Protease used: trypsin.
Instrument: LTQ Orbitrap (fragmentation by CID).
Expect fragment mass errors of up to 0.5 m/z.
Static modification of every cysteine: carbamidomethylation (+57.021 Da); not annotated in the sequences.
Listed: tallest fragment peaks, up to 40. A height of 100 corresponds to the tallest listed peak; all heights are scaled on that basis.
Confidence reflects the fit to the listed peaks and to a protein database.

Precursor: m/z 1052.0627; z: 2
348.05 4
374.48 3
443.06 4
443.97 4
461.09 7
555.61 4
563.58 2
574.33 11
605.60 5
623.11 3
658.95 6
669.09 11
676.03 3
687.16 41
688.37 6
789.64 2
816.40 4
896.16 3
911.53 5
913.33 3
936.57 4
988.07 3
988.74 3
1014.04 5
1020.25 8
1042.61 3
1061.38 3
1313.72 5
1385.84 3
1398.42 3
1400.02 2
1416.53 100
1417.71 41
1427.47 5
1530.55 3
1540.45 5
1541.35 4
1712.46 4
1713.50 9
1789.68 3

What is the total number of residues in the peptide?
Peptide length = 19 residues.

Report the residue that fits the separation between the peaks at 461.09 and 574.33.
The separation is 113.24, consistent with leucine or isoleucine (L/I) at residue mass 113.08.

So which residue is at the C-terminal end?
R = arginine.

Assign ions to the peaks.
1416.53,y13
687.16,b6
1417.71,y13 isotope
669.09,b6-H2O
574.33,b5
461.09,b4
1540.45,b14
1427.47,b13
443.06,b4-H2O
1541.35,b14 isotope
676.03,y6
1061.38,y10
1398.42,y13-H2O
913.33,b8
1789.68,y16

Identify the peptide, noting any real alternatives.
{"LISM(+15.99)LIPEEGSQILTASER": "confident, 99%"}

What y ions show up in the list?
y6, y10, y13 and y16.

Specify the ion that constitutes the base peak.
The peak at m/z 1416.53 comes from y13, that is, the last 13 residues (PEEGSQILTASER), charge 1+.

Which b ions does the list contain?
b4, b5, b6, b8, b13 and b14.

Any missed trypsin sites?
None were missed.